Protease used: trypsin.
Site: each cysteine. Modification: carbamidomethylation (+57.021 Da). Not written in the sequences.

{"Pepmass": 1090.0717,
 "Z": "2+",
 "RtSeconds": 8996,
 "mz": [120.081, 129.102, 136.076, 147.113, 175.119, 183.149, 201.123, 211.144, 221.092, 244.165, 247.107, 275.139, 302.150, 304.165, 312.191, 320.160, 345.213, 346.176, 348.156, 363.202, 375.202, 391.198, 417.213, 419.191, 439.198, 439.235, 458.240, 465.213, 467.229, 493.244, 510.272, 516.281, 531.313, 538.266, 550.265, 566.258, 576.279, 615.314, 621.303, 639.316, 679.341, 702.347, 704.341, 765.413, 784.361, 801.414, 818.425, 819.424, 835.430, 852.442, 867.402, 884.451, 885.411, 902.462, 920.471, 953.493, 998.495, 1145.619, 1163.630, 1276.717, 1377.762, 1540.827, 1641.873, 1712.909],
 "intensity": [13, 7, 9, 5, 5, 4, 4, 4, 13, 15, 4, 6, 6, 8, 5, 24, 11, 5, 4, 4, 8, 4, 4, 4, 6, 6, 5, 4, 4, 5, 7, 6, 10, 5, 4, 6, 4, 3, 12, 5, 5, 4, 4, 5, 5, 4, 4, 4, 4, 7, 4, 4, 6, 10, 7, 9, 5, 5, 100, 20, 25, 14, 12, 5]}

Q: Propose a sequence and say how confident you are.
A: YGVFATYTLPLTSSFSVTPK
Reliability: confident, 99%

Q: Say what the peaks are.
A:
mz,ion
1163.630,y11
1377.762,y13
320.160,b3
1276.717,y12
244.165,y2
1540.827,y14
120.081,imm(F)
221.092,b2
1641.873,y15
621.303,b6-H2O
345.213,y3
531.313,y5
136.076,imm(Y)
953.493,y9
375.202,int GVFA
304.165,int GVF
510.272,a5
129.102,y1-H2O
852.442,y8
302.150,b3-H2O
885.411,b8-H2O
439.235,a4
147.113,y1
538.266,b5
765.413,y7
312.191,int TLP
1712.909,y16
1145.619,y11-H2O
784.361,b7-H2O
998.495,b9-H2O
639.316,b6
183.149,int LP-CO
211.144,int LP
201.123,int VT
467.229,b4

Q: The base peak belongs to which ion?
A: For m/z 1163.630, the assignment is y11: the last 11 residues (PLTSSFSVTPK), charge 1+.

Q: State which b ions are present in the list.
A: b2, b3, b4, b5 and b6.

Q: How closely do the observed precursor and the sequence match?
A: Calculation gives m/z 1090.0697, hence an error of +1.8 ppm.

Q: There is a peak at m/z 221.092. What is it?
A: The ion observed at m/z 221.092 is b2. It represents the first 2 residues (YG), charge 1+.